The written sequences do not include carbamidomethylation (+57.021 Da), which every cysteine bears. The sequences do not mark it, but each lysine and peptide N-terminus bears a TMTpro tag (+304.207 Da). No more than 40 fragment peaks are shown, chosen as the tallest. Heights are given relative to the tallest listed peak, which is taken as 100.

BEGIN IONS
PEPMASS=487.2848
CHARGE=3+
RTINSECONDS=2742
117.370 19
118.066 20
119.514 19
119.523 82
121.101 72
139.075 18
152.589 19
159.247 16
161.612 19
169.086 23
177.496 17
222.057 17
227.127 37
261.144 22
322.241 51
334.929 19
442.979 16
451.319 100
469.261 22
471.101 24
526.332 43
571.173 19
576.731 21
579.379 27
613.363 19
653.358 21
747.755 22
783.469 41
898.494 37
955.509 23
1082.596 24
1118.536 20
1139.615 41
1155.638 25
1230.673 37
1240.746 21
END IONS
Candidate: GFSGLDGAK
Reliability: 99%
Calculated monoisotopic mass: 1458.8328 Da; Precursor error: -0.1 ppm; Share of listed intensity explained: 31%; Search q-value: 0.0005; Source protein: Collagen alpha-1(I) chain (COL1A1, P02452); Position in protein: 269-277; Order not fixed by the main ion series: none
Annotation: 451.32 [y1] | 579.38 [y3] | 1082.60 [z8] | 653.36 [b4] | 526.33 [c2] | 613.36 [c3] | 783.47 [c5] | 898.49 [c6] | 955.51 [c7]

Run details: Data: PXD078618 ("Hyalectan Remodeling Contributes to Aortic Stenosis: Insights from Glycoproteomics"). The sample derives from Homo sapiens. Sample conditions: material: aortic valve leaflet; extract: guanidine HCl extract, glycopeptide enriched (HILIC-Z); multiplexed groups: control valve, noncalcified and calcified regions of diseased valve, pooled reference. The peptides come from proteins digested with trypsin. For these measurements the instrument was Orbitrap Ascend and fragmentation was done by EThcD.